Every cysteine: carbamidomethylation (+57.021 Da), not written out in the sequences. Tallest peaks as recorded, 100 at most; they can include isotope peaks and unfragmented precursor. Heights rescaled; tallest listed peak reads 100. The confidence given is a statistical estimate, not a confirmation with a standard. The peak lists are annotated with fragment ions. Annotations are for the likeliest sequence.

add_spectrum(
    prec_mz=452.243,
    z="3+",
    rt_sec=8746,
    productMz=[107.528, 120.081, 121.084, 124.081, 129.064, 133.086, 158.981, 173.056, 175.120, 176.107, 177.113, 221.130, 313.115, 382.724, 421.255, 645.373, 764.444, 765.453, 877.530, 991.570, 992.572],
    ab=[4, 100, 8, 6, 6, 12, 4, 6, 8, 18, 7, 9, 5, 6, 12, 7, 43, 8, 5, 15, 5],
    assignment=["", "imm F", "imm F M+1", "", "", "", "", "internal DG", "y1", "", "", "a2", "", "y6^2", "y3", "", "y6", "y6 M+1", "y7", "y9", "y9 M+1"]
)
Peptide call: FTDGGLFT(-h2o)LFVR (low, 40%); none of these (low, 60%)
Measured neutral mass: 1353.707 Da

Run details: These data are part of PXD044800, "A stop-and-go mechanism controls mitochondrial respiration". Sample: Saccharomyces cerevisiae. Recorded for this sample: material: mitochondria. Protease for the digest: trypsin. The experiment used Orbitrap Exploris 480 as its mass spectrometer.